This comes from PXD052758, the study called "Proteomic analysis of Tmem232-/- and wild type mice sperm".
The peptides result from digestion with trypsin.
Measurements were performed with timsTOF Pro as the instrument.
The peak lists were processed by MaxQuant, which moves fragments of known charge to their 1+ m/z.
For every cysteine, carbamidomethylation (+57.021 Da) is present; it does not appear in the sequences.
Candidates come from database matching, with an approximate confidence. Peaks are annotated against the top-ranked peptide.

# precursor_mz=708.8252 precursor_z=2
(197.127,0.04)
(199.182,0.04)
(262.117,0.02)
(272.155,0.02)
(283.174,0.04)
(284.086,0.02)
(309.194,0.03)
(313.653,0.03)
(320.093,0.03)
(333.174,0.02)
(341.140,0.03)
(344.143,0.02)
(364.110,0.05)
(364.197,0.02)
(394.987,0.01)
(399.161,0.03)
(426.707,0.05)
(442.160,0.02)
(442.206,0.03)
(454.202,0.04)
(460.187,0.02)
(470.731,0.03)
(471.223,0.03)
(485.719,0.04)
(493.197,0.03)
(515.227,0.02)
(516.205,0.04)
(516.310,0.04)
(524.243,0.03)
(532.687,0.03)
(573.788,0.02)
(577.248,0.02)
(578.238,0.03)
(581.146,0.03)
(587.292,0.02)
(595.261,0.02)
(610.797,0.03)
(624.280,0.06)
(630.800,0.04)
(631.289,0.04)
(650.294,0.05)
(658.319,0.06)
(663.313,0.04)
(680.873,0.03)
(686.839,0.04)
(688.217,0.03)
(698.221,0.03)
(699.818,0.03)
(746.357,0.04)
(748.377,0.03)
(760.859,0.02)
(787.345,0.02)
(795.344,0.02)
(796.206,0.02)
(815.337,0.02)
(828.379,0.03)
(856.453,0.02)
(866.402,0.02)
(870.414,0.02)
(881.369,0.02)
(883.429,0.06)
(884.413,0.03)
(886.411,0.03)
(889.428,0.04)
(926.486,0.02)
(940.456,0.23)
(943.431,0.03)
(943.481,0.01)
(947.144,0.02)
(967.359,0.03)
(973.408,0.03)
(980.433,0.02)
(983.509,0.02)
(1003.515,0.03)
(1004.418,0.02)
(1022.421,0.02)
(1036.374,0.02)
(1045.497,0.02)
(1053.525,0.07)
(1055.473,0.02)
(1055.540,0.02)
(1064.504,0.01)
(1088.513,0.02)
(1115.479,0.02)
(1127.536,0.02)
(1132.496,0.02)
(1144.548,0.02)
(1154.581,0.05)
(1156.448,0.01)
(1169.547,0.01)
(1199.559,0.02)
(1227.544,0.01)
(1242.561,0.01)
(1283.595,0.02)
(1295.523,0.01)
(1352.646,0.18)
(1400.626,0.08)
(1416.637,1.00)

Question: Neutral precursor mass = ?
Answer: Taking the proton mass 1.00728 off the m/z and then multiplying by 2 gives 1415.636 Da.

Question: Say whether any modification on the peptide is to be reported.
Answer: Yes, it has oxidation on M1.

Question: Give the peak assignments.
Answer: 364.11 b3, 442.16 b8-H2O^2+, 470.73 y8^2+, 516.21 b5-H2O, 516.31 y4, 699.82 p-H2O^2+, 746.36 y6, 866.40 y7-NH3, 883.43 y7, 940.46 y8, 1053.53 y9, 1154.58 y10, 1416.64 p

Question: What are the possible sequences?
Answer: M(+15.99)DTIGHDDEVIR - 0.99

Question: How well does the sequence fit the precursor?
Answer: Computed m/z 708.8248, giving +0.5 ppm error.

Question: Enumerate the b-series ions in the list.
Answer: b3.